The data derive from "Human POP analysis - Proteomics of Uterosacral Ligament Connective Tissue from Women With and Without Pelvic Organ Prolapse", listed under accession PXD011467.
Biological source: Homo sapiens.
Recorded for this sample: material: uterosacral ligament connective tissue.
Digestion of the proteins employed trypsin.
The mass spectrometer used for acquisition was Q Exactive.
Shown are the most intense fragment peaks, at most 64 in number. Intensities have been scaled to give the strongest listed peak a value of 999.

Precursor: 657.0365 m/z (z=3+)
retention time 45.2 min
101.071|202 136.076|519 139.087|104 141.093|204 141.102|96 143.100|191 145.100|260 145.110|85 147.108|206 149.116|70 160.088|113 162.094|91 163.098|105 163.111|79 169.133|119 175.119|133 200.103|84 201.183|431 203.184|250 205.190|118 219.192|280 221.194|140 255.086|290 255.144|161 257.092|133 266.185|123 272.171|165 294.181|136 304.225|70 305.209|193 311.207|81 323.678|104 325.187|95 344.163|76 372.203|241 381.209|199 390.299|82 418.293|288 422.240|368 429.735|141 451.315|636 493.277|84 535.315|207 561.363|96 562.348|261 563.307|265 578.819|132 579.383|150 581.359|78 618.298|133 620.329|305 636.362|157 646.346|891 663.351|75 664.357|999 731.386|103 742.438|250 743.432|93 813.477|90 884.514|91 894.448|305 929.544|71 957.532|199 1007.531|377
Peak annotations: b3 664.357; b3-18 646.346; y1 451.315; immonium Y 136.076; int. PPVQ 422.240; b2 563.307; y2-17 562.348; y3 742.438; a2 535.315; immonium Q 101.071; b6 957.532; a3 636.362; y2 579.383; int. PPV 294.181; y2-18 561.363; int. PVQ 325.187; y5 884.514; y4 813.477; int. PPVQA 493.277; a6 929.544
First choice: [iTRAQ8plex]-E[Dehydrated]FTPPVQAAYQK[iTRAQ8plex] (85%)
Chemical formula: C78[13C]14H141N21[15N]2O24
Mass error: -2.7 ppm
Matched intensity: 45%
Cleavages seen: 8 of 11
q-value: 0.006
Source protein: Hemoglobin subunit beta (HBB, P68871)
Organism: Homo sapiens